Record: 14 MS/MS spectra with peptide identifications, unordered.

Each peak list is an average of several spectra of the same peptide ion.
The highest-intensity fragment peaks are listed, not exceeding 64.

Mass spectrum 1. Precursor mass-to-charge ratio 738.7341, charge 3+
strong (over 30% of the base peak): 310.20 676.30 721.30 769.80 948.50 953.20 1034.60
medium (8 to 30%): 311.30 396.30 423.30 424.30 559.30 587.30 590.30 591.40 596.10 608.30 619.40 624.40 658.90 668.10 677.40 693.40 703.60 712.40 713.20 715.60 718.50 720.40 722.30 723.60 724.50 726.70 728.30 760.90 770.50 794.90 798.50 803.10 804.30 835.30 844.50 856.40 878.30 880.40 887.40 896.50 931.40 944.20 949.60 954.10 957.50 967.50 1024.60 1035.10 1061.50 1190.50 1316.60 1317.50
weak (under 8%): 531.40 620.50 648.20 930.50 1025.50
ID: FVM(+15.99)TIINILEGSFGGPVIYK (99%)
Explained intensity: 58%
Source protein: Ribosome biogenesis protein brx1 (brx1, Q9HGL6)
Residues: 225-244
Organism: Schizosaccharomyces pombe
Marked peaks: 310.20 -> y2, 423.30 -> y3, 531.40 -> b9^2+, 590.30 -> b5-H2O, 596.10 -> b10^2+, 608.30 -> b5, 619.40 -> y5, 620.50 -> y5 13C, 624.40 -> b11^2+, 658.90 -> b12-H2O^2+, 668.10 -> b12^2+, 676.30 -> y6, 677.40 -> y6 13C, 693.40 -> a6, 721.30 -> b6, 722.30 -> b6 13C, 760.90 -> b14-H2O^2+, 769.80 -> b14^2+, 798.50 -> b15^2+, 880.40 -> y8, 896.50 -> b17^2+, 930.50 -> b8-H2O, 944.20 -> b18-H2O^2+, 948.50 -> b8, 949.60 -> b8 13C, 953.20 -> b18^2+, 967.50 -> y9, 1024.60 -> y10, 1025.50 -> y10 13C, 1061.50 -> b9

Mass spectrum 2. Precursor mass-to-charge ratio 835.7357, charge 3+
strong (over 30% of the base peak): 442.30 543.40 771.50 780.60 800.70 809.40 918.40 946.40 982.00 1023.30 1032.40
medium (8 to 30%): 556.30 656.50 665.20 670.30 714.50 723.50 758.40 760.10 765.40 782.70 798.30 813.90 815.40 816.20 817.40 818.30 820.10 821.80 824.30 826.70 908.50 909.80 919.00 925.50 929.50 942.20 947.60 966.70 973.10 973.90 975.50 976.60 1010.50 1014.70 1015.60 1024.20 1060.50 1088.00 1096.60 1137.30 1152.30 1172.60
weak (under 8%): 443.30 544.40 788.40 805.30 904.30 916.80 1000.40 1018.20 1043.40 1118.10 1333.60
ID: ALEELNYLNC(+57.02)LDDNGDLTPLGR (99%)
Explained intensity: 57%
Source protein: Probable pre-mRNA-splicing factor ATP-dependent RNA helicase prp43 (prp43, O42945)
Residues: 476-497
Organism: Schizosaccharomyces pombe
Marked peaks: 442.30 -> y4, 543.40 -> y5, 544.40 -> y5 13C, 556.30 -> b5, 656.50 -> y6, 670.30 -> b6, 723.50 -> y13^2+, 771.50 -> y7, 780.60 -> y14^2+, 782.70 -> b13^2+, 805.30 -> a7, 815.40 -> b7-H2O, 918.40 -> y16^2+, 925.50 -> b16^2+ or y9-NH3, 929.50 -> b8-NH3, 946.40 -> b8, 947.60 -> b8 13C, 973.10 -> b17-H2O^2+, 975.50 -> y17^2+, 982.00 -> b17^2+, 1032.40 -> b18^2+ or y18^2+, 1043.40 -> b9-NH3, 1060.50 -> b9, 1096.60 -> y19^2+, 1172.60 -> y11, 1333.60 -> b11

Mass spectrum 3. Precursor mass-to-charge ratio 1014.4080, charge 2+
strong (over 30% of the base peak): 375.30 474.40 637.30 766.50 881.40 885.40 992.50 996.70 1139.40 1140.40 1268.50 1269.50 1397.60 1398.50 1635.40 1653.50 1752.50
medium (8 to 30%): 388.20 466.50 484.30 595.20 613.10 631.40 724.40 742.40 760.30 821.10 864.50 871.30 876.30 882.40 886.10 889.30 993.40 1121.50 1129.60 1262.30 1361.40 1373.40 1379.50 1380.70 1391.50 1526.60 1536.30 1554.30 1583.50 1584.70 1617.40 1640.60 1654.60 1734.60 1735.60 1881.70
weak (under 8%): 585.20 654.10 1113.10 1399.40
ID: EEEGGEEEEEDEYVVEK (99%)
Explained intensity: 83%
Source protein: Chromatin-associated protein swi6 (swi6, P40381)
Residues: 69-85
Organism: Schizosaccharomyces pombe
Marked peaks: 375.30 -> y3, 388.20 -> b3, 474.40 -> y4, 484.30 -> b5-H2O, 613.10 -> b6-H2O, 631.40 -> b6, 637.30 -> y5, 742.40 -> b7-H2O, 760.30 -> b7, 766.50 -> y6, 821.10 -> y14^2+, 871.30 -> b8-H2O, 876.30 -> y15-H2O^2+, 881.40 -> y7, 882.40 -> y7 13C, 885.40 -> y15^2+, 889.30 -> b8, 1121.50 -> y9-H2O, 1139.40 -> y9, 1140.40 -> y9 13C, 1262.30 -> b11, 1268.50 -> y10, 1269.50 -> y10 13C, 1373.40 -> b12-H2O, 1379.50 -> y11-H2O, 1380.70 -> y11-H2O 13C, 1391.50 -> b12, 1397.60 -> y11, 1398.50 -> y11 13C, 1526.60 -> y12, 1554.30 -> b13, 1583.50 -> y13, 1584.70 -> y13 13C, 1635.40 -> b14-H2O, 1640.60 -> y14, 1653.50 -> b14, 1654.60 -> b14 13C, 1734.60 -> b15-H2O, 1735.60 -> b15-H2O 13C, 1752.50 -> b15, 1881.70 -> b16

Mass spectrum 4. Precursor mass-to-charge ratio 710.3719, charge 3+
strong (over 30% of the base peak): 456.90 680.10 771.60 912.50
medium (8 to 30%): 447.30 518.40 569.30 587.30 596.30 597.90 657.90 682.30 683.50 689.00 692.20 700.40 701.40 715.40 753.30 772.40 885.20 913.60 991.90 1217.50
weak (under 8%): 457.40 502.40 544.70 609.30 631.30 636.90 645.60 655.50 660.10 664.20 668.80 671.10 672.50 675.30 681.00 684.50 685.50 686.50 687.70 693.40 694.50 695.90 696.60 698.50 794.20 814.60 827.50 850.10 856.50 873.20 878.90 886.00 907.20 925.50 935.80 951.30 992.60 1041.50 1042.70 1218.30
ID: EVSDGVIAPGYEPEALELLK (99%)
Explained intensity: 62%
Source protein: Bifunctional purine biosynthesis protein ade10 (ade10, O74928)
Residues: 328-347
Organism: Schizosaccharomyces pombe
Marked peaks: 456.90 -> y8^2+, 502.40 -> y4, 569.30 -> b6-H2O, 587.30 -> b6, 657.90 -> b13^2+, 680.10 -> y12^2+, 682.30 -> b7-H2O, 686.50 -> y6, 700.40 -> b7, 701.40 -> b7 13C, 715.40 -> y13^2+, 753.30 -> b8-H2O, 771.60 -> b8, 772.40 -> b8 13C, 814.60 -> b16^2+, 850.10 -> y16^2+, 912.50 -> y8, 913.60 -> y8 13C, 925.50 -> b10, 1041.50 -> y9, 1042.70 -> y9 13C, 1217.50 -> b12, 1218.30 -> b12 13C

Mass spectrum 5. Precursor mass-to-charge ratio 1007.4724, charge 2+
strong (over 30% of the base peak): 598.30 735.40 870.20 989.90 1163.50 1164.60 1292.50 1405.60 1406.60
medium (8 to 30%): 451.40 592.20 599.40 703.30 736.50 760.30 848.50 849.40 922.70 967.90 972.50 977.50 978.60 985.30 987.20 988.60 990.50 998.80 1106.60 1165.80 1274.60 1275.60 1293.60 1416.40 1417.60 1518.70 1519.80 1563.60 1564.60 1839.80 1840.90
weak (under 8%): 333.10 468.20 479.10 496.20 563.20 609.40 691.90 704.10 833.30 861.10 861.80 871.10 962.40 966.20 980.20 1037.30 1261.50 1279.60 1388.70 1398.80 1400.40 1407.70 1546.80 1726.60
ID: C(+57.02)DGYILEGEELHFYLR (99%)
Explained intensity: 79%
Marked peaks: 333.10 -> b3, 451.40 -> y3, 468.20 -> a4, 479.10 -> b4-NH3, 496.20 -> b4, 598.30 -> y4, 599.40 -> y4 13C, 609.40 -> b5, 703.30 -> y11^2+, 735.40 -> y5, 736.50 -> y5 13C, 760.30 -> y12^2+, 833.30 -> b7-H2O, 848.50 -> y6, 849.40 -> y6 13C, 861.10 -> y14-H2O^2+, 870.20 -> y14^2+, 977.50 -> y7, 978.60 -> y7 13C, 1037.30 -> b9, 1106.60 -> y8, 1163.50 -> y9, 1164.60 -> y9 13C, 1261.50 -> b11-H2O, 1274.60 -> y10-H2O, 1275.60 -> y10-H2O 13C, 1279.60 -> b11, 1292.50 -> y10, 1293.60 -> y10 13C, 1388.70 -> y11-NH3, 1405.60 -> y11, 1406.60 -> y11 13C, 1416.40 -> b12, 1417.60 -> b12 13C, 1518.70 -> y12, 1519.80 -> y12 13C, 1563.60 -> b13, 1564.60 -> b13 13C, 1726.60 -> b14, 1839.80 -> b15, 1840.90 -> b15 13C

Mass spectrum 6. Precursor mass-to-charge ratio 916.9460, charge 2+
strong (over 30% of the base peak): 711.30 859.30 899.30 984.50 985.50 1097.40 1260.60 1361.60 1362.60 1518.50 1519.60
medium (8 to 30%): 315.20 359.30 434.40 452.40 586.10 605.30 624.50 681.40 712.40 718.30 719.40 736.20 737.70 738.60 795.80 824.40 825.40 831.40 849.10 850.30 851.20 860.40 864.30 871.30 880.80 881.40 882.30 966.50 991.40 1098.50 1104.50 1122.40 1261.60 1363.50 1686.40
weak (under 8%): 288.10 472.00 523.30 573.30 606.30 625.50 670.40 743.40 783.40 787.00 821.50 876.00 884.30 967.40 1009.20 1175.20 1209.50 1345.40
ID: DQDITYIC(+57.02)LSTAHPAK (99%)
Explained intensity: 67%
Source protein: Threonine synthase (thrc, Q42598)
Residues: 439-454
Organism: Schizosaccharomyces pombe
Marked peaks: 315.20 -> y3, 452.40 -> y4, 523.30 -> y5, 573.30 -> b5, 681.40 -> y12^2+, 711.30 -> y7, 712.40 -> y7 13C, 718.30 -> b6-H2O, 736.20 -> b6, 737.70 -> y13^2+, 821.50 -> a7, 824.40 -> y8, 825.40 -> y8 13C, 831.40 -> b7-H2O, 859.30 -> y15^2+, 966.50 -> y9-H2O, 984.50 -> y9, 985.50 -> y9 13C, 991.40 -> b8-H2O, 1097.40 -> y10, 1098.50 -> y10 13C, 1104.50 -> b9-H2O, 1122.40 -> b9, 1209.50 -> b10, 1260.60 -> y11, 1261.60 -> y11 13C, 1361.60 -> y12, 1362.60 -> y12 13C, 1518.50 -> b13, 1519.60 -> b13 13C

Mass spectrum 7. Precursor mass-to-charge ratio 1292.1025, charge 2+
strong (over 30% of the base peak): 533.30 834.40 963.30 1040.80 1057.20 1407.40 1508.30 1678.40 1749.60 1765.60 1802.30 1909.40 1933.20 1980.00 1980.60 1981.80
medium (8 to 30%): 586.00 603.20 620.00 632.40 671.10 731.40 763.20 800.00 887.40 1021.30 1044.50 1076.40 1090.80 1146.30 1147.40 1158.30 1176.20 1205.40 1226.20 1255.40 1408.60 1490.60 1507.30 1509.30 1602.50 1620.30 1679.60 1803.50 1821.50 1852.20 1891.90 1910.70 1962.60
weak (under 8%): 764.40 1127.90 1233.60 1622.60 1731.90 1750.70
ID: DSSITVAGSSGLTDSEIEAMVADAEK (99%)
Explained intensity: 68%
Source protein: Iron-sulfur cluster biogenesis chaperone, mitochondrial (ssc1, P22774)
Residues: 539-564
Organism: Schizosaccharomyces pombe
Marked peaks: 533.30 -> y5, 603.20 -> b6, 632.40 -> y6, 731.40 -> b8, 763.20 -> y7, 800.00 -> b9-H2O, 834.40 -> y8, 887.40 -> b10-H2O, 963.30 -> y9, 1040.80 -> y21^2+, 1057.20 -> b12-H2O, 1076.40 -> y10, 1090.80 -> y22^2+, 1158.30 -> b13-H2O, 1176.20 -> b13, 1205.40 -> y11, 1407.40 -> y13, 1408.60 -> y13 13C, 1507.30 -> b16, 1508.30 -> y14, 1509.30 -> y14 13C, 1602.50 -> b17-H2O, 1678.40 -> y16, 1679.60 -> y16 13C, 1749.60 -> b18, 1750.70 -> b18 13C, 1765.60 -> y17, 1909.40 -> y19, 1962.60 -> y20-H2O, 1980.60 -> y20

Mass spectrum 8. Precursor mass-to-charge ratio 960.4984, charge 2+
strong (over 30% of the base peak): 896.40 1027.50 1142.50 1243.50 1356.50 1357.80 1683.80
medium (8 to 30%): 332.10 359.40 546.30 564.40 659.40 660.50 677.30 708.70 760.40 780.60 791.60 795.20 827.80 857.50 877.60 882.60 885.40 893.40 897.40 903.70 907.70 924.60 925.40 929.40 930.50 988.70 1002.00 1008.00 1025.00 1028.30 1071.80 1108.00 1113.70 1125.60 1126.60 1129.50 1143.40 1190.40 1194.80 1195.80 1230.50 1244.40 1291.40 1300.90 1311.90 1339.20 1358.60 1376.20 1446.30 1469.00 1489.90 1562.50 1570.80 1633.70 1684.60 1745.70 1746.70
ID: HVLTILTDMTSYADALR (99%)
Explained intensity: 59%
Source protein: V-type proton ATPase subunit B (vma2, P31411)
Residues: 270-286
Organism: Schizosaccharomyces pombe
Marked peaks: 332.10 -> b3-H2O, 359.40 -> y3, 546.30 -> b5-H2O, 564.40 -> b5, 659.40 -> b6-H2O, 677.30 -> b6, 760.40 -> b7-H2O, 795.20 -> y7, 893.40 -> b8, 896.40 -> y8, 897.40 -> y8 13C, 1027.50 -> y9, 1028.30 -> y9 13C, 1125.60 -> b10, 1126.60 -> b10 13C, 1142.50 -> y10, 1143.40 -> y10 13C, 1243.50 -> y11, 1244.40 -> y11 13C, 1356.50 -> y12, 1357.80 -> b12-H2O, 1570.80 -> y14, 1683.80 -> y15, 1745.70 -> b16, 1746.70 -> b16 13C

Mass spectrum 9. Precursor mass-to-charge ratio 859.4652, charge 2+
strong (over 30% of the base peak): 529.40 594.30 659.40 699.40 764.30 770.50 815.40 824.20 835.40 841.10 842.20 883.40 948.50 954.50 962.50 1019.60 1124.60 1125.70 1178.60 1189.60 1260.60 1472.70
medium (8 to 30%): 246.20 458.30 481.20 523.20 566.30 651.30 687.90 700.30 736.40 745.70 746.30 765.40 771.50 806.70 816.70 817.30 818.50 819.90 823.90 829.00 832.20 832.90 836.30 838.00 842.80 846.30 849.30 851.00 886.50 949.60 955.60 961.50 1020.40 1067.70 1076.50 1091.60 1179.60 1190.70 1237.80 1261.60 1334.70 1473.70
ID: IDDHIGIAIAGLAPDAR (99%)
Explained intensity: 62%
Source protein: Probable proteasome subunit alpha type-6 (SPAC6G10.04c, O14250)
Residues: 66-82
Organism: Schizosaccharomyces pombe
Marked peaks: 246.20 -> y2, 458.30 -> y4, 481.20 -> b4, 529.40 -> y5, 566.30 -> a5, 594.30 -> b5, 651.30 -> b6, 687.90 -> y14^2+, 699.40 -> y7, 700.30 -> y7 13C, 736.40 -> a7, 746.30 -> b7-H2O, 764.30 -> b7, 765.40 -> b7 13C, 770.50 -> y8, 771.50 -> y8 13C, 817.30 -> b8-H2O, 835.40 -> b8, 836.30 -> b8 13C, 883.40 -> y9, 948.50 -> b9, 949.60 -> b9 13C, 954.50 -> y10, 955.60 -> y10 13C, 1019.60 -> b10, 1020.40 -> b10 13C, 1067.70 -> y11, 1076.50 -> b11, 1124.60 -> y12, 1125.70 -> y12 13C, 1189.60 -> b12, 1190.70 -> b12 13C, 1237.80 -> y13, 1260.60 -> b13, 1261.60 -> b13 13C, 1472.70 -> b15, 1473.70 -> b15 13C

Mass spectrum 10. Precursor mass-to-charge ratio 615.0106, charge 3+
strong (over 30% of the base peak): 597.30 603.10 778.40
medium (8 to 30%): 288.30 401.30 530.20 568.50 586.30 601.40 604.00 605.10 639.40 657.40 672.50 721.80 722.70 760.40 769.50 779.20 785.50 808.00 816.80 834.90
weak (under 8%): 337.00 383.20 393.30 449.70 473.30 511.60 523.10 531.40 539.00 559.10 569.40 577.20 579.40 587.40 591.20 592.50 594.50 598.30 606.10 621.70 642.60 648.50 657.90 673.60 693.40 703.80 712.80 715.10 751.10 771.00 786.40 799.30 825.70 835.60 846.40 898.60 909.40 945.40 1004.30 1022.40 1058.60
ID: EVGDGTTSVVIIAAELLR (99%)
Explained intensity: 43%
Source protein: T-complex protein 1 subunit alpha (cct1, O94501)
Residues: 90-107
Organism: Schizosaccharomyces pombe
Marked peaks: 288.30 -> y2, 401.30 -> y3 or b4, 473.30 -> b10^2+, 530.20 -> y4 or b11^2+, 586.30 -> b12^2+, 592.50 -> y11^2+, 601.40 -> y5, 657.40 -> b14^2+, 672.50 -> y6, 673.60 -> y6 13C, 721.80 -> b15^2+ or y14^2+, 769.50 -> b16-H2O^2+, 778.40 -> b16^2+, 785.50 -> y7, 786.40 -> y7 13C, 808.00 -> y16^2+, 834.90 -> b17^2+, 846.40 -> b9, 898.60 -> y8, 945.40 -> b10, 1058.60 -> b11

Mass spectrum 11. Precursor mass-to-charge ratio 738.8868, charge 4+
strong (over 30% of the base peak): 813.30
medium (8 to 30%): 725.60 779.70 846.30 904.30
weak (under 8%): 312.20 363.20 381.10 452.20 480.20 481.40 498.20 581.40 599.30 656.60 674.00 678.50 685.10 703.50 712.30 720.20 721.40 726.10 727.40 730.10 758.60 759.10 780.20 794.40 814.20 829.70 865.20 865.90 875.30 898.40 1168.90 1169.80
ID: ELSSVTPYFSIAAAFGNVHGVYKPGNVK (90%)
Explained intensity: 71%
Source protein: Fructose-bisphosphate aldolase (fba1, P36580)
Residues: 207-234
Organism: Schizosaccharomyces pombe
Marked peaks: 498.20 -> b5-H2O, 685.10 -> y13^2+, 779.70 -> y22^3+, 813.30 -> y23^3+, 829.70 -> y16^2+, 846.30 -> y24^3+ or b24^3+, 875.30 -> y25^3+, 904.30 -> y26^3+ or y8, 1168.90 -> y22^2+

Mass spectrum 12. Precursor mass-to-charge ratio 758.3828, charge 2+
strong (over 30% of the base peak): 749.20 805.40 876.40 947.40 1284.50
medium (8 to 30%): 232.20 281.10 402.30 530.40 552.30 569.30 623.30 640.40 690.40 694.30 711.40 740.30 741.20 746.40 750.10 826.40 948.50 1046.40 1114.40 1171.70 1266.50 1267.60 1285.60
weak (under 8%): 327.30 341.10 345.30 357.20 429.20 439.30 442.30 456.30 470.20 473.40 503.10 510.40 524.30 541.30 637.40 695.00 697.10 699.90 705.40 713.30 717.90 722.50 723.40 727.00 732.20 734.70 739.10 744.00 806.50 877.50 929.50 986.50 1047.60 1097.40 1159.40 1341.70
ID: IENLVAADC(+57.02)GAGIGR (99%)
Explained intensity: 76%
Source protein: Alpha N-terminal protein methyltransferase 1 (tae1, O13748)
Residues: 55-69
Organism: Schizosaccharomyces pombe
Marked peaks: 232.20 -> y2, 327.30 -> y3-H2O, 345.30 -> y3, 357.20 -> b3, 402.30 -> y4, 442.30 -> a4, 456.30 -> y5-NH3, 470.20 -> b4, 473.40 -> y5, 530.40 -> y6, 541.30 -> a5, 552.30 -> b5-NH3, 569.30 -> b5, 623.30 -> b6-NH3, 637.40 -> y13^2+, 640.40 -> b6, 690.40 -> y7, 694.30 -> b7-NH3, 711.40 -> b7, 749.20 -> precursor-H2O^2+, 805.40 -> y8, 806.50 -> y8 13C, 826.40 -> b8, 876.40 -> y9, 877.50 -> y9 13C, 929.50 -> y10-H2O, 947.40 -> y10, 948.50 -> y10 13C, 986.50 -> b9, 1046.40 -> y11, 1047.60 -> y11 13C, 1097.40 -> b11-NH3, 1114.40 -> b11, 1267.60 -> b13-NH3, 1284.50 -> b13, 1285.60 -> b13 13C, 1341.70 -> b14

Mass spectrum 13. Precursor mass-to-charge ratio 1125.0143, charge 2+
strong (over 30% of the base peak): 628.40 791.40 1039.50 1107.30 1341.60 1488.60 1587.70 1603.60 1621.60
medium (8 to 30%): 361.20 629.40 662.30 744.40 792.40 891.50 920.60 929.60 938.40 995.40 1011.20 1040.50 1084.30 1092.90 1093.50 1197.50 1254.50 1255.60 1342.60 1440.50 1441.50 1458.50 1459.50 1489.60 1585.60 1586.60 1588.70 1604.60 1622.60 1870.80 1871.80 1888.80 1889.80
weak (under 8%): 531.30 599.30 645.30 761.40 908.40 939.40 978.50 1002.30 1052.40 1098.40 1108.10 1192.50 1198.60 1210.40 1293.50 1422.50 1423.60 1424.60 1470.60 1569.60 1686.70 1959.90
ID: DLYGNVVM(+15.99)SGGTTM(+15.99)YPGIADR (99%)
Explained intensity: 82%
Source protein: Actin (act1, P10989)
Residues: 292-312
Organism: Schizosaccharomyces pombe
Marked peaks: 361.20 -> y3, 531.30 -> y5, 599.30 -> y11^2+, 628.40 -> y6, 629.40 -> y6 13C, 645.30 -> b6-NH3, 662.30 -> b6, 744.40 -> b7-NH3, 761.40 -> b7, 791.40 -> y7, 792.40 -> y7 13C, 891.50 -> b8-NH3, 908.40 -> b8, 920.60 -> y18-H2O^2+, 929.60 -> y18^2+, 938.40 -> y8, 939.40 -> y8 13C, 978.50 -> b9-NH3, 995.40 -> b9, 1011.20 -> y19^2+, 1039.50 -> y9, 1040.50 -> y9 13C, 1052.40 -> b10, 1192.50 -> b12-H2O, 1197.50 -> y11, 1198.60 -> y11 13C, 1210.40 -> b12, 1254.50 -> y12, 1255.60 -> y12 13C, 1293.50 -> b13-H2O, 1341.60 -> y13, 1342.60 -> y13 13C, 1440.50 -> b14-H2O, 1441.50 -> b14-H2O 13C, 1458.50 -> b14, 1459.50 -> b14 13C, 1470.60 -> y14-H2O, 1488.60 -> y14, 1489.60 -> y14 13C, 1569.60 -> y15-H2O, 1587.70 -> y15, 1588.70 -> y15 13C, 1603.60 -> b15-H2O, 1621.60 -> b15, 1622.60 -> b15 13C, 1686.70 -> y16, 1870.80 -> b18-H2O, 1888.80 -> b18, 1889.80 -> b18 13C, 1959.90 -> b19

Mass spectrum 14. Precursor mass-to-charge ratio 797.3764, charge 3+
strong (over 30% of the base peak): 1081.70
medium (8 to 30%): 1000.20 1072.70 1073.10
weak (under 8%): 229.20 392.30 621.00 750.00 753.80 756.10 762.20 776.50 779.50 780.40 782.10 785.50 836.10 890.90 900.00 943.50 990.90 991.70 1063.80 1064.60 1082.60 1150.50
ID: GHSPAEAFNETVEEATQSLYPL (90%)
Explained intensity: 79%
Source protein: Probable ketol-acid reductoisomerase, mitochondrial (ilv5, P78827)
Residues: 289-310
Organism: Schizosaccharomyces pombe
Marked peaks: 229.20 -> y2, 779.50 -> b8-H2O, 780.40 -> b8-H2O 13C, 785.50 -> b15^2+, 900.00 -> b17^2+, 990.90 -> b19-H2O^2+, 1000.20 -> b19^2+, 1072.70 -> b20-H2O^2+, 1081.70 -> b20^2+

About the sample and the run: Sample source (organism): Schizosaccharomyces pombe. Ions fragmented via CID. The fragment scans are low resolution (about ±0.5 m/z).